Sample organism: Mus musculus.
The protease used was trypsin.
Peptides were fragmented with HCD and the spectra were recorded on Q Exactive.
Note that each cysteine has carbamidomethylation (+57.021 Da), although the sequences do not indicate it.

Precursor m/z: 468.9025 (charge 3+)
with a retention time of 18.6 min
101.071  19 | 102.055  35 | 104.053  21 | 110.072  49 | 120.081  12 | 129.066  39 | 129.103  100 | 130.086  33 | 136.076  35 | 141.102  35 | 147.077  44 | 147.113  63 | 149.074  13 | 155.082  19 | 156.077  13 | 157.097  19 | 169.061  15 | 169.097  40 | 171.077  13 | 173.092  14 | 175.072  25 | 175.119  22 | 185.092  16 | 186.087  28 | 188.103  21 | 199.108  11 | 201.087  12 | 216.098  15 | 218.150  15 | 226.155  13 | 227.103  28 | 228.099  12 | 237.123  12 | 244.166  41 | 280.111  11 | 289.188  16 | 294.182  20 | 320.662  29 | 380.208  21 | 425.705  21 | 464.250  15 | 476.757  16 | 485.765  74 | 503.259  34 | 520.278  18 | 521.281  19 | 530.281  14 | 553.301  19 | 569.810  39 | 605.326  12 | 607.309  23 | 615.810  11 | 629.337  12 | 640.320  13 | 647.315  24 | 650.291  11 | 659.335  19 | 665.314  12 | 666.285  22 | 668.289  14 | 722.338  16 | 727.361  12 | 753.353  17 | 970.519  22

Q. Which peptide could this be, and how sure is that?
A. SSGNHGQALTYAAK (prob. 99%)

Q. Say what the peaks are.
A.
101.071	imm. Q
110.072	imm. H
129.103	y1-H2O
130.086	y1-NH3
136.076	imm. Y
147.077	a2
147.113	y1
175.072	b2
218.150	y2
289.188	y3
521.281	y10-H2O++
530.281	y10++
553.301	y5
607.309	y12-NH3++
615.810	y12++
659.335	y13++

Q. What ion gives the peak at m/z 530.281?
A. The ion y10++ gives the peak at m/z 530.281; it corresponds to the last 10 residues (HGQALTYAAK), charge 2+.

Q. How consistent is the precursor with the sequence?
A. With a calculated m/z of 468.9004, the error comes to +4.5 ppm.

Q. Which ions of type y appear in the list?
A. y1, y2, y3, y5, y10, y12 and y13.

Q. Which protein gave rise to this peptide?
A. Serine racemase (Srr, Q9QZX7), residues 83 to 96.